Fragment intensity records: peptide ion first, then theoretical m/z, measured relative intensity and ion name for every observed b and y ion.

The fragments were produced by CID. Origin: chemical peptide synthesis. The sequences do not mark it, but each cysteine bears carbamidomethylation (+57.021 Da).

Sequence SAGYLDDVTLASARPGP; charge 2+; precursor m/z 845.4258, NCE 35
270.145 22 y3
379.161 2 b4
426.246 25 y4
492.245 4 b5
497.283 22 y5
584.315 73 y6
607.272 4 b6
655.352 58 y7
656.349 14 y13^2+
710.857 8 b14^2+
722.299 4 b7
737.880 2 y14^2+
759.383 3 b15^2+
766.391 3 y15^2+
768.436 20 y8
787.894 10 b16^2+
801.910 2 y16^2+
821.368 19 b8
869.484 46 y9
922.415 8 b9
968.552 7 y10
1035.499 16 b10
1083.579 8 y11
1106.536 27 b11
1193.568 9 b12
1198.606 15 y12
1264.606 9 b13
1311.690 8 y13
1420.707 100 b14

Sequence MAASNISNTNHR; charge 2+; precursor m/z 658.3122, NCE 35
203.085 2 b2
274.122 6 b3
312.178 6 y2
361.154 3 b4
421.217 2 y7^2+
426.221 9 y3
475.197 5 b5
478.239 5 y8^2+
521.755 28 y9^2+
527.268 14 y4
557.273 49 y10^2+
571.256 16 b11^2+
588.281 17 b6
592.792 15 y11^2+
641.311 37 y5
675.313 2 b7
728.343 100 y6
789.356 2 b8
841.427 26 y7
890.404 3 b9
955.470 18 y8
1004.447 1 b10
1042.502 12 y9
1113.540 7 y10
1141.505 8 b11
1184.577 1 y11

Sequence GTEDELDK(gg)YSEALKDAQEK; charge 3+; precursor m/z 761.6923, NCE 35
276.155 10 y2
288.119 4 b3
295.643 2 y5^2+
359.690 5 y6^2+
403.146 11 b4
404.214 25 y3
416.232 6 y7^2+
451.751 15 y8^2+
475.251 45 y4
501.722 4 b8^2+
516.272 11 y9^2+
532.189 10 b5
559.788 27 y10^2+
583.254 15 b9^2+
590.278 39 y5
626.770 20 b10^2+
641.320 70 y11^2+
645.273 11 b6
691.291 7 b11^2+
718.373 64 y6
726.810 8 b12^2+
783.352 2 b13^2+
819.902 94 y13^2+
831.457 20 y7
847.399 7 b14^2+
876.444 100 y14^2+
902.494 21 y8
904.913 22 b15^2+
940.431 74 b16^2+
1002.437 12 b8
1004.461 21 b17^2+
1031.537 11 y9
1063.000 38 y17^2+
1068.982 22 b18^2+
1113.524 1 y18^2+
1118.569 23 y10
1165.501 22 b9
1252.533 2 b10
1281.632 5 y11
1381.575 3 b11
1452.613 3 b12
1523.770 1 y12
1565.697 4 b13

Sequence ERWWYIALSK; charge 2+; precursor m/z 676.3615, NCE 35
234.145 21 y2
286.151 4 b2
347.229 12 y3
411.190 1 b5^2+
418.266 23 y4
467.732 5 b6^2+
472.230 2 b3
503.251 11 b7^2+
531.350 10 y5
533.790 1 y8^2+
559.793 1 b8^2+
603.309 9 b9^2+
611.840 100 y9^2+
658.310 20 b4
694.413 10 y6
821.373 21 b5
880.493 6 y7
934.457 39 b6
1005.494 60 b7
1066.572 13 y8
1118.578 69 b8
1205.610 28 b9
1222.673 2 y9

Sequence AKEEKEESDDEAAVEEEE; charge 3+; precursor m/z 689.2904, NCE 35
277.103 4 y2
406.146 2 y3
523.735 1 b9^2+
535.188 17 y4
581.249 2 b10^2+
634.257 11 y5
645.770 6 b11^2+
681.289 3 b12^2+
705.294 3 y6
716.807 16 b13^2+
766.342 59 b14^2+
776.331 2 y7
830.863 25 b15^2+
895.384 62 b16^2+
959.905 100 b17^2+

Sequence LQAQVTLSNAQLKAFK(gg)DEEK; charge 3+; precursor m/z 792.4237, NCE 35
242.150 8 b2
276.155 1 y2
313.187 6 b3
381.685 2 y5^2+
405.198 3 y3
441.246 5 b4
455.219 1 y6^2+
520.225 1 y4
540.314 7 b5
554.785 3 y8^2+
611.327 3 y9^2+
641.362 2 b6
675.357 2 y10^2+
698.401 1 b13^2+
710.875 5 y11^2+
733.920 2 b14^2+
754.446 12 b7
762.363 5 y5
767.897 12 y12^2+
811.413 27 y13^2+
841.478 1 b8
867.955 30 y14^2+
909.431 6 y6
918.479 58 y15^2+
928.523 2 b16^2+
955.521 3 b9
968.013 57 y16^2+
980.468 4 y7
986.037 6 b17^2+
1026.558 2 b10
1032.042 20 y17^2+
1050.558 10 b18^2+
1067.561 100 y18^2+
1108.563 1 y8
1115.079 2 b19^2+
1131.590 3 y19^2+

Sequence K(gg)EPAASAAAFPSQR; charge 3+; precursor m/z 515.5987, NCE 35
244.135 9 y4^2+
317.669 15 y5^2+
353.188 3 y6^2+
372.188 5 b2
385.196 15 b7^2+
388.706 6 y7^2+
390.210 6 y3
420.714 62 b8^2+
424.225 2 y8^2+
456.233 100 b9^2+
467.741 1 y9^2+
469.241 3 b3
487.262 97 y4
503.259 4 y10^2+
529.767 41 b10^2+
540.278 2 b4
578.293 3 b11^2+
587.304 1 y12^2+
611.315 2 b5
634.331 53 y5
685.839 2 b13^2+
698.347 2 b6
705.368 19 y6
769.384 6 b7
776.405 4 y7
840.421 4 b8
911.458 11 b9
1058.526 2 b10

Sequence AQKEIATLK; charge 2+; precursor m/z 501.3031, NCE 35
147.113 4 y1
200.103 31 b2
260.197 7 y2
328.198 5 b3
361.245 10 y3
371.708 6 b7^2+
401.755 49 y7^2+
428.250 5 b8^2+
432.282 18 y4
457.241 47 b4
465.785 8 y8^2+
545.366 30 y5
570.325 7 b5
641.362 6 b6
674.408 77 y6
742.409 12 b7
802.503 100 y7
855.493 16 b8

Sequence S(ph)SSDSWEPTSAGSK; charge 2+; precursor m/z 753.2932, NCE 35
255.038 2 b2
291.166 6 y3
342.070 1 b3
362.203 3 y4
449.235 4 y5
457.097 5 b4
544.129 11 b5
550.283 3 y6
626.278 3 y12^2+
647.336 100 y7
730.208 6 b6
776.378 41 y8
859.251 16 b7
962.458 17 y9
1049.490 13 y10
1144.383 1 b10
1164.517 4 y11
1215.420 3 b11

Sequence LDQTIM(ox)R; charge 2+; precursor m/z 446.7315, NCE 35
175.119 20 y1
229.118 52 b2
322.154 48 y2
332.676 79 y5^2+
357.177 27 b3
390.189 30 y6^2+
435.238 68 y3
458.225 13 b4
536.286 88 y4
571.309 13 b5
664.345 100 y5
718.344 7 b6
779.372 32 y6

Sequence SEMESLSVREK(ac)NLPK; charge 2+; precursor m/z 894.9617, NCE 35
348.122 4 b3
357.250 4 y3
471.293 4 y4
477.165 2 b4
510.245 1 b9^2+
556.825 2 y9^2+
574.766 2 b10^2+
613.367 4 y10^2+
641.398 12 y5
656.883 25 y11^2+
659.819 2 b11^2+
677.281 2 b6
716.840 9 b12^2+
721.404 5 y12^2+
764.313 5 b7
770.441 6 y6
773.383 10 b13^2+
786.924 40 y13^2+
821.909 2 b14^2+
851.446 5 y14^2+
863.382 6 b8
926.542 15 y7
1019.483 9 b9
1025.610 6 y8
1112.642 20 y9
1148.525 16 b10
1225.726 6 y10
1312.758 8 y11
1318.631 11 b11
1432.674 18 b12
1441.801 2 y12
1545.758 100 b13
1572.841 1 y13
1642.811 2 b14